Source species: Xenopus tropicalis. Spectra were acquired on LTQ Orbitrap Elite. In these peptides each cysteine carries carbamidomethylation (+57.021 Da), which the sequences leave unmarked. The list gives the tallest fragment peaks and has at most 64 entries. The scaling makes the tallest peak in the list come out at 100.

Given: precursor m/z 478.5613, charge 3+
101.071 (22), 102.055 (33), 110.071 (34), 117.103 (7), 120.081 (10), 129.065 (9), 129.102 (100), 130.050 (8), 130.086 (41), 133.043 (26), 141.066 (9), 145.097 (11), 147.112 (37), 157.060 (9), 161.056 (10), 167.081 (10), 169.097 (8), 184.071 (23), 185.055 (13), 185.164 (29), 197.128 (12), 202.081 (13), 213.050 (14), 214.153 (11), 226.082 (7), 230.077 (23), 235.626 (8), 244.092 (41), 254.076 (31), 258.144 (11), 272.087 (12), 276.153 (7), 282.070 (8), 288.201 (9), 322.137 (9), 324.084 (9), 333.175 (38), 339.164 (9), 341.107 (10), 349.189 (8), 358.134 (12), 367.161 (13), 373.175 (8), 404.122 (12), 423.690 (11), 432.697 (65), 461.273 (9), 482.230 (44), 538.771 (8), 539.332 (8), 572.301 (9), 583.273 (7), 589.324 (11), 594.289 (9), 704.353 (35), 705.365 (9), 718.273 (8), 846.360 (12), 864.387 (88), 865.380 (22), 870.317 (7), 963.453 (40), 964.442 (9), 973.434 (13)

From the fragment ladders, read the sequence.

The precursor is at m/z 478.5613, its charge is 3+, and its neutral mass is 1432.662 Da.

y series from the C-terminal end, starting value H2O + H+ (19.018):
y1 147.112: +128.094 = K
y2 276.153: +129.041 = E
y3 333.175: +57.022 = G
y4 461.273: +128.098 = K
y5 589.324: +128.051 = Q
y6 704.353: +115.029 = D
y7 864.387: +160.034 = C(+57.02)
y8 963.453: +99.066 = V
Spacing between the final y ion and MH+: 470.22 = an unassigned stretch

b-ion ladder, read starting at the N-terminus, from a single proton (1.007):
b2 230.077: +229.070 = a gap that may be D + N (this step gives no order)
b3 358.134: +128.057 = Q

Between the cleavages of b 358.134 and y 963.453, by the precursor mass: 113.09 = L/I

Putting the steps together: {229.070}QLVCDQKGEK. This is not a full sequence. I and L are not distinguished.

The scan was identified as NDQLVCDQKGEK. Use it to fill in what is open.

229.070: ND, 229.070 by calculation
Total: 1432.662 Da calculated, 1432.662 Da from the precursor.

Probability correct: 99%
Peak assignments:
- Q immonium, 101.071
- E immonium, 102.055
- y1-H2O, 129.102
- y1-NH3, 130.086
- C(cam) immonium, 133.043
- y1, 147.112
- a2, 202.081
- b2-NH3, 213.050
- b2, 230.077
- internal-DQ, 244.092
- y2-H2O, 258.144
- y2, 276.153
- y3, 333.175
- b3-NH3, 341.107
- b3, 358.134
- internal-CDQ, 404.122
- y7-H2O²⁺, 423.690
- y7²⁺, 432.697
- y4, 461.273
- y8²⁺, 482.230
- y9²⁺, 538.771
- y5-NH3, 572.301
- y5, 589.324
- y10-NH3²⁺, 594.289
- y6, 704.353
- y6 13C, 705.365
- y7, 864.387
- y7 13C, 865.380
- y8, 963.453
- y8 13C, 964.442